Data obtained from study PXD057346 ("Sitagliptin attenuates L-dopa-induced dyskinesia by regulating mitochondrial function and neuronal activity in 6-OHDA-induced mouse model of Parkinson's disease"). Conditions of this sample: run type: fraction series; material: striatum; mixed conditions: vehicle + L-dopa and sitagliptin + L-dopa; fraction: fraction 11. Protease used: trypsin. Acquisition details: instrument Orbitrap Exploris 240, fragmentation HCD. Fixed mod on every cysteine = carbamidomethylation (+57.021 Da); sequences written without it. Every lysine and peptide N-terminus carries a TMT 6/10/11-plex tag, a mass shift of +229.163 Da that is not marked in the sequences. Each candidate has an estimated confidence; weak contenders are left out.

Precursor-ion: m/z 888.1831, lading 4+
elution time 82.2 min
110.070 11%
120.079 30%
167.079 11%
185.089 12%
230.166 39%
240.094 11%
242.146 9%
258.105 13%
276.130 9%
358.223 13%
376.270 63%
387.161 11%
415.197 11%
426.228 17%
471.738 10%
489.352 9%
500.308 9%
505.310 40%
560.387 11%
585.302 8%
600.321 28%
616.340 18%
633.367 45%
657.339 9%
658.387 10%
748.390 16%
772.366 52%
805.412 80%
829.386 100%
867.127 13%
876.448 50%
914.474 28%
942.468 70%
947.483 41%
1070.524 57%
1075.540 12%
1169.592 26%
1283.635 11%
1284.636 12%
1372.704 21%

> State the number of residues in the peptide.
Length: 29 residues.

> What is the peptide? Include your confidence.
QGGQGDGIQVNSQFQQEFPSLQAAGDQEK
Probability correct: 0.99

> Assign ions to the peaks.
{"376.27": "y1", "505.31": "y2", "633.37": "y3", "748.39": "y4", "805.41": "y5", "876.45": "y6", "947.48": "y7", "1075.54": "y8", "1372.70": "y11", "358.22": "b1", "600.32": "b4", "657.34": "b5", "772.37": "b6", "829.39": "b7", "942.47": "b8", "1070.52": "b9", "1169.59": "b10", "1283.64": "b11", "616.34": "y3-NH3", "914.47": "a8", "167.08": "internal PS-H2O", "185.09": "internal PS", "240.09": "internal QE-H2O", "242.15": "internal IQ", "258.11": "internal QE", "276.13": "internal QF", "426.23": "internal PSLQ", "120.08": "immonium F", "230.17": "cleaved tag", "1284.64": "b11 M+1"}

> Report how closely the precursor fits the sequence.
The expected m/z is 888.1957, making the error -14.2 ppm.

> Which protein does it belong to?
Protein PRRC2C (Prrc2c, Q3TLH4), residues 128 to 156.